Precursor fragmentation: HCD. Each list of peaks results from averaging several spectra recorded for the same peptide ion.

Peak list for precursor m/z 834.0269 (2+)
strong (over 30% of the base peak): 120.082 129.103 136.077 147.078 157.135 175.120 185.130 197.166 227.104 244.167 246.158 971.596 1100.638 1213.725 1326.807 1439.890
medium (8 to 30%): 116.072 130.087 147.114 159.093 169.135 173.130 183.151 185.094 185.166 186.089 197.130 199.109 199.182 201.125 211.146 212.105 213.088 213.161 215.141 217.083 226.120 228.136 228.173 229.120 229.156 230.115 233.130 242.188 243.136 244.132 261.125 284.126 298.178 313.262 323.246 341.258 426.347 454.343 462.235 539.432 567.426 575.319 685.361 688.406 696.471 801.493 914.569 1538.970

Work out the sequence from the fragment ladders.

The precursor, m/z 834.0269 with charge state 2+, has neutral mass 1666.039 Da.

y series, C-terminal end first, starting from the mass of water plus a proton (19.018):
y1 175.120: +156.102 = R
y2 246.158: +71.038 = A
y4 462.235: +216.077 = a gap that could be C + L/I, or D + T, or E + S
y5 575.319: +113.084 = L/I
y6 688.406: +113.087 = L/I
y7 801.493: +113.087 = L/I
y8 914.569: +113.076 = L/I
y9 971.596: +57.027 = G
y10 1100.638: +129.042 = E
y11 1213.725: +113.087 = L/I
y12 1326.807: +113.082 = L/I
y13 1439.890: +113.083 = L/I
y14 1538.970: +99.080 = V
Interval from the last y ion to the full peptide (MH+): 128.08 = K

From the N-terminus, the b series, with one proton (1.007) as its origin:
b2 228.173: +227.166 = a gap that could be K + V
b3 341.258: +113.085 = L/I
b4 454.343: +113.085 = L/I
b5 567.426: +113.083 = L/I
b6 696.471: +129.045 = E

What the steps support is KVLLLEGLLLL[216.077 Da]AR; they leave the rest open. L = Leu or Ile.

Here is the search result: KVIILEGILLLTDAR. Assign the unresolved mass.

216.077: TD, 216.075 by calculation
Calculated mass 1666.039 Da; observed 1666.039 Da.

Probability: 99%
Fragment annotation: 175.12 y1 | 246.16 y2 | 462.24 y4 | 575.32 y5 | 688.41 y6 | 801.49 y7 | 914.57 y8 | 971.60 y9 | 1100.64 y10 | 1213.73 y11 | 1326.81 y12 | 1439.89 y13 | 1538.97 y14 | 228.17 b2 | 341.26 b3 | 454.34 b4 | 567.43 b5 | 696.47 b6 | 211.15 b2-NH3 | 323.25 b3-H2O | 313.26 a3 | 426.35 a4 | 539.43 a5